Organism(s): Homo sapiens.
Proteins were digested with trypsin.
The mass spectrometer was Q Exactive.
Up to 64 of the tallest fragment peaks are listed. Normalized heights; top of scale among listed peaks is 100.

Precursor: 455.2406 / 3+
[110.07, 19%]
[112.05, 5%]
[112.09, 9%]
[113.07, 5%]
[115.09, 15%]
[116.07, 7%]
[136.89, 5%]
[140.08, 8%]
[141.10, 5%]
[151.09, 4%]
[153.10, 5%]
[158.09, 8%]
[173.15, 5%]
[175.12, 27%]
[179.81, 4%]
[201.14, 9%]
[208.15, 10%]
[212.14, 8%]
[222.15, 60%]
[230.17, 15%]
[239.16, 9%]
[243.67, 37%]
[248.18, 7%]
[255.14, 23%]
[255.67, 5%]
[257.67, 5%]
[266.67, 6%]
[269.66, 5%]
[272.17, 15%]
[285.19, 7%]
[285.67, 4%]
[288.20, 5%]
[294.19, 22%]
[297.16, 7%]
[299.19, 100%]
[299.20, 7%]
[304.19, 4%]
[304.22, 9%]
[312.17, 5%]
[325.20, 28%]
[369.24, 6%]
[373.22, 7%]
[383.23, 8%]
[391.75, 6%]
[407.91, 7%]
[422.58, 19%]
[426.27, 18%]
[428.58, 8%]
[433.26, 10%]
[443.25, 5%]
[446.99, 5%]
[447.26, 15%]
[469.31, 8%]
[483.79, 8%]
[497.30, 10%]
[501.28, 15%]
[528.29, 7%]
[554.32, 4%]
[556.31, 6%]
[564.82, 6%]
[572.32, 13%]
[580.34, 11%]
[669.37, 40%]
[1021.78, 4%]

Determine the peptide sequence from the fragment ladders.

Precursor m/z 455.2406, charge 3+, neutral mass 1362.700 Da.

y ladder as read from the C-terminus, with water plus a proton (19.018) as the base:
y1 175.12: +156.10 = R
y2 272.17: +97.05 = P
y3 373.22: +101.05 = T
y4 501.28: +128.06 = Q
y5 572.32: +71.04 = A
y6 669.37: +97.05 = P
From the last y ion to the intact peptide (MH+): 694.34 = a gap (residues unknown)

From these steps alone: {694.34}PAQTPR.

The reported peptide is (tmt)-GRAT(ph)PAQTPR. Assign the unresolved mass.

(tmt)-GRAT(ph) weighs 694.337, for the gap of 694.34.
Total: 1362.697 Da calculated, 1362.700 Da from the precursor.

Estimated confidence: high, 99%
Fragment matches: imm(R-NH3) 112.09 | y1-NH3 158.09 | y1 175.12 | b2 2+ 222.15 | tag ion 230.17 | y2-NH3 255.14 | b3 2+ 257.67 | y2 272.17 | internal PAQ 297.16 | b4-H3PO4 2+ 299.19 | y3 373.22 | b6-H3PO4 2+ 383.23 | p-H3PO4 3+ 422.58 | b2-NH3 426.27 | b7-H3PO4 2+ 447.26 | b3-NH3 497.30 | y4 501.28 | y5 572.32 | y6 669.37